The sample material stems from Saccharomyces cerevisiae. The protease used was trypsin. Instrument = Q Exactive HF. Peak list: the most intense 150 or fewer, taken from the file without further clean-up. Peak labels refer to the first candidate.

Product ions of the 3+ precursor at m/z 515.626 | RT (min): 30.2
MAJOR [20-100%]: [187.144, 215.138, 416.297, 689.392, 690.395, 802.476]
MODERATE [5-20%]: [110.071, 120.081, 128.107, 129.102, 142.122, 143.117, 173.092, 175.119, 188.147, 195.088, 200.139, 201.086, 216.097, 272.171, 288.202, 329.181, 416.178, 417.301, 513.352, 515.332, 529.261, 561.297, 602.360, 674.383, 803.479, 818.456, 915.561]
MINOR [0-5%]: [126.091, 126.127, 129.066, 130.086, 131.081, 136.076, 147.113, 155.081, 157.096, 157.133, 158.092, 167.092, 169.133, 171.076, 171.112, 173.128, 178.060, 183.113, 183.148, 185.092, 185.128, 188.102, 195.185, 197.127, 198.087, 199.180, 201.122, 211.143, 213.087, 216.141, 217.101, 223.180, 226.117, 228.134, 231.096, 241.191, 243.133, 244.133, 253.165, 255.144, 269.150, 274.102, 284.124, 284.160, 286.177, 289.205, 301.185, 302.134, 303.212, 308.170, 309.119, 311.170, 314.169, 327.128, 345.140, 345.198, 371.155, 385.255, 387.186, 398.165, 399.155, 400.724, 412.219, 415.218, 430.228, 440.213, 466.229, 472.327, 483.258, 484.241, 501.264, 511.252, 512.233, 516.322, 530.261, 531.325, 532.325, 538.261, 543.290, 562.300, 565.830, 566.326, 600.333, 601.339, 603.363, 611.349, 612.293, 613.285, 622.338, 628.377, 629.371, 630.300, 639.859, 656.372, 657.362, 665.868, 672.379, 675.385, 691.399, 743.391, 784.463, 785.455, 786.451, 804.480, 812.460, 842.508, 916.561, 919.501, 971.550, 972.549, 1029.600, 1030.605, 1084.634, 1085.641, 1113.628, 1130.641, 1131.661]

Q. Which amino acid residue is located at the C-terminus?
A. K = lysine.

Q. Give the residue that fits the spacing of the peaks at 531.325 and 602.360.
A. gap=71.035; residue=alanine (A); residue mass=71.037

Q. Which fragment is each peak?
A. 129.10 is y1-H2O; 130.09 is y1-NH3; 147.11 is y1; 157.13 is internal LA-CO; 173.09 is internal AE-CO; 173.13 is internal IS-CO; 183.11 is internal IS-H2O; 185.13 is internal LA; 187.14 is a2; 188.10 is internal TN-CO; 188.15 is a2 13C; 197.13 is b2-H2O; 198.09 is internal TN-H2O; 200.14 is y3-NH3²⁺; 201.09 is internal AE; 201.12 is internal IS; 213.09 is internal ET-H2O; 215.14 is b2; 216.10 is internal TN; 216.14 is b2 13C; 217.10 is internal TN 13C; 228.13 is internal NI; 231.10 is internal ET; 274.10 is internal SAD; 284.12 is internal AET-H2O; 286.18 is b3; 302.13 is internal AET; 303.21 is y2; 311.17 is internal TNI-H2O; 314.17 is internal LAE; 327.13 is internal ETN-H2O; 329.18 is internal TNI; 345.14 is internal ETN; 345.20 is y6²⁺; 387.19 is internal ISAD; 415.22 is b4; 416.18 is internal AETN; 416.30 is y3; 417.30 is y3 13C; 531.33 is y4; 532.33 is y4 13C; 565.83 is y10²⁺; 566.33 is y10²⁺ 13C; 602.36 is y5; 603.36 is y5 13C; 612.29 is b6-H2O; 613.29 is b6-NH3; 657.36 is y12-NH3²⁺; 665.87 is y12²⁺; 689.39 is y6; 690.40 is y6 13C; 691.40 is y6 13C2; 743.39 is b7; 784.46 is y7-H2O; 785.46 is y7-NH3; 802.48 is y7; 803.48 is y7 13C; 804.48 is y7 13C2; 915.56 is y8; 916.56 is y8 13C; 1029.60 is y9; 1030.61 is y9 13C; 1113.63 is y10-NH3; 1130.64 is y10

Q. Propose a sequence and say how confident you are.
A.
#1 TLAETNIISADIRK, 99%